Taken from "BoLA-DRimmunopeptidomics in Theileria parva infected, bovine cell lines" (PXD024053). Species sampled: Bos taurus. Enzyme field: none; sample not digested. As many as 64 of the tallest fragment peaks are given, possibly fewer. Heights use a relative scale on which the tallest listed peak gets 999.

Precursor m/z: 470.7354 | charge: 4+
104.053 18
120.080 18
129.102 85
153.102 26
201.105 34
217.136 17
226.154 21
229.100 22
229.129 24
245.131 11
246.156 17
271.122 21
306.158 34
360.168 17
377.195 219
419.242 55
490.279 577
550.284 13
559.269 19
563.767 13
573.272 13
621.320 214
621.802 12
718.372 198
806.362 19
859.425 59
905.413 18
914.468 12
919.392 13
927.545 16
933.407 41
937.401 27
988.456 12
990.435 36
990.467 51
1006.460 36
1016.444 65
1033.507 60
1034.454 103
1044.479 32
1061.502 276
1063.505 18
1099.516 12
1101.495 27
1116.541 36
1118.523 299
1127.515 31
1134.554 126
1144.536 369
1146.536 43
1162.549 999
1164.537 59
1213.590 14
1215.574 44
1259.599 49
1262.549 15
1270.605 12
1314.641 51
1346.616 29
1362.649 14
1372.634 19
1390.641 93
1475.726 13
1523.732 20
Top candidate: KPMSQMRMATPMLMRA
Confidence: 99%
Modified residues: none
Chemical formula: C77H138N24O20S5
Precursor error: +0.1 ppm
Share of listed intensity explained: 72%
Bond coverage: 10 of 15
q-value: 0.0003
Order not shown by the fragments: K1-P2, S4-R7, R15-A16
Fragment assignments: 246.156 y2; 377.195 y3; 490.279 y4; 621.320 y5; 718.372 y6; 1523.732 y13; 226.154 b2; 859.425 b7; 990.467 b8; 1061.502 b9; 1162.549 b10; 1259.599 b11; 1390.641 b12; 229.129 y2-NH3; 360.168 y3-NH3; 1044.479 b9-NH3; 1144.536 b10-H2O; 1372.634 b12-H2O; 1033.507 a9; 1134.554 a10; 1362.649 a12; 201.105 int. PM-CO; 217.136 int. ML-CO; 229.100 int. PM; 245.131 int. ML; 104.053 Imm-M